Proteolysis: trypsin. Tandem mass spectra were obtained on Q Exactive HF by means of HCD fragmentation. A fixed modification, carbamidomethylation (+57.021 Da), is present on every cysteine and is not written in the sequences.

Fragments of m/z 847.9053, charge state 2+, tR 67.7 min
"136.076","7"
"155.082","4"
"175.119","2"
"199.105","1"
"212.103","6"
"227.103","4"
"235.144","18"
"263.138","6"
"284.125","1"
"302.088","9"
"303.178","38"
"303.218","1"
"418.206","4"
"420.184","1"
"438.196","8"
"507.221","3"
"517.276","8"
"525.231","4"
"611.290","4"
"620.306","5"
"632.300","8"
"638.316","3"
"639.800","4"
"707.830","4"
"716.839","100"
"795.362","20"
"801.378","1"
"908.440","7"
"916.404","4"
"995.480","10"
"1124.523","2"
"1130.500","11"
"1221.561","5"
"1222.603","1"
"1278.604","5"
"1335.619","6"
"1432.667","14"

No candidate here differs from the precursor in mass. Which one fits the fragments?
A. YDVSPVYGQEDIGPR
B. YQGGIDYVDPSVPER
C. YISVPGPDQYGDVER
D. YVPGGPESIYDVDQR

The answer is D.

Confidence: 99%
Peak annotations:
mz,ion
175.119,y1
303.178,y2
418.206,y3
517.276,y4
632.300,y5
795.362,y6
908.440,y7
995.480,y8
1124.523,y9
1221.561,y10
611.290,y10²⁺
1278.604,y11
639.800,y11²⁺
1335.619,y12
1432.667,y13
716.839,y13²⁺
263.138,b2
707.830,y13-H2O²⁺
235.144,a2
155.082,internal PG
212.103,internal PGG
227.103,internal PE
284.125,internal GPE
438.196,internal PGGPE
525.231,internal PGGPES
136.076,immonium Y